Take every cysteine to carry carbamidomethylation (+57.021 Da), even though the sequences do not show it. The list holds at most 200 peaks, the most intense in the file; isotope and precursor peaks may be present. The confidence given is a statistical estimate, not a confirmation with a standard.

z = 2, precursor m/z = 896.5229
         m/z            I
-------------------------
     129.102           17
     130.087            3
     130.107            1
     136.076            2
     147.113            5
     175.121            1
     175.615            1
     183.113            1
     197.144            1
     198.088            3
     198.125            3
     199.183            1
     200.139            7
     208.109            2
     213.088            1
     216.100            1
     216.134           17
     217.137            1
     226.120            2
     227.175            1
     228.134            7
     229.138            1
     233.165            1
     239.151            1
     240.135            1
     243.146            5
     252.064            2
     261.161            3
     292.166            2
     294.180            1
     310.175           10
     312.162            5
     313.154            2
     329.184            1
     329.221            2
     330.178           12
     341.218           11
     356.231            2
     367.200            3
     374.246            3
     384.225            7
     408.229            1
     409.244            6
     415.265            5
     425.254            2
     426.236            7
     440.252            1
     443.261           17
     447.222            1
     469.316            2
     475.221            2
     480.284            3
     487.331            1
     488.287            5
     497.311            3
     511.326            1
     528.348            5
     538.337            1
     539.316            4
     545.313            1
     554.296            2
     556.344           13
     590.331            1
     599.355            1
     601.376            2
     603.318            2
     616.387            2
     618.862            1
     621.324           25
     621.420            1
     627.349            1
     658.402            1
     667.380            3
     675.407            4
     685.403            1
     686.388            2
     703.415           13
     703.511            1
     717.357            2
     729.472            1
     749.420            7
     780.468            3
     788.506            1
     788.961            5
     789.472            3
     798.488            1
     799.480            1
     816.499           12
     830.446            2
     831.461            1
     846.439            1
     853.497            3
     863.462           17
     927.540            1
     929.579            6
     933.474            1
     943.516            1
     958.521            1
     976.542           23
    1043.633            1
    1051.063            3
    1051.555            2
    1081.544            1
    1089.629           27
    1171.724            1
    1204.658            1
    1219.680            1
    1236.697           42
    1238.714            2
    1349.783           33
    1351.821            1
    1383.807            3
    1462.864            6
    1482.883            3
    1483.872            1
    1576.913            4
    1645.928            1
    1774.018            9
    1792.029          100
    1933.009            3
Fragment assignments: 147.113 y1 | 310.175 y2 | 409.244 y3 | 621.324 y5 | 749.420 y6 | 863.462 y7 | 976.542 y8 | 1089.629 y9 | 545.313 y9²⁺ | 1236.697 y10 | 1349.783 y11 | 1462.864 y12 | 1576.913 y13 | 788.961 y13²⁺ | 216.134 b2 | 330.178 b3 | 443.261 b4 | 556.344 b5 | 703.415 b6 | 816.499 b7 | 929.579 b8 | 1043.633 b9 | 1171.724 b10 | 1383.807 b12 | 1482.883 b13 | 1645.928 b14 | 129.102 y1-H2O | 130.087 y1-NH3 | 292.166 y2-H2O | 603.318 y5-H2O | 846.439 y7-NH3 | 1219.680 y10-NH3 | 198.125 b2-H2O | 312.162 b3-H2O | 313.154 b3-NH3 | 425.254 b4-H2O | 426.236 b4-NH3 | 538.337 b5-H2O | 539.316 b5-NH3 | 685.403 b6-H2O | 686.388 b6-NH3 | 798.488 b7-H2O | 799.480 b7-NH3 | 415.265 a4 | 528.348 a5 | 788.506 a7 | 1792.029 p | 200.139 int NI-CO | 213.088 int PD | 227.175 int IL | 228.134 int NI | 233.165 int LF-CO | 243.146 int KN | 261.161 int LF | 341.218 int NIL | 356.231 int KNI | 374.246 int ILF | 440.252 int KPDV | 469.316 int KNIL | 475.221 int PDVY | 487.331 int ILFI | 488.287 int NILF | 136.076 Y immonium | 130.107 y1-H2O M+1 | 217.137 b2 M+1 | 229.138 int NI M+1
Rank 1: SKNILFIINKPDVYK
Assignment confidence: very strong, 99%
Calculated mass: 1791.0295 Da | Precursor error: +1.0 ppm | Intensity explained: 85% | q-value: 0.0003 | Source protein: NAC-A/B domain-containing protein (NEMVEDRAFT_v1g240229, A7RRQ8) | Taxon: Nematostella vectensis | Order taken from the database: S1-K2, P11-D12

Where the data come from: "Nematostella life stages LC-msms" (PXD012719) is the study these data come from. The sample was prepared from Nematostella vectensis. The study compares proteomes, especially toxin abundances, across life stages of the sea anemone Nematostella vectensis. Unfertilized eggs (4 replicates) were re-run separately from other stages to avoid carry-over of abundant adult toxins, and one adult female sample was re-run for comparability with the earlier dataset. The enzyme used for digestion was trypsin. Source instrument: Q Exactive. Processing: isotope clusters collapsed and converted to charge 1; other peaks left as measured.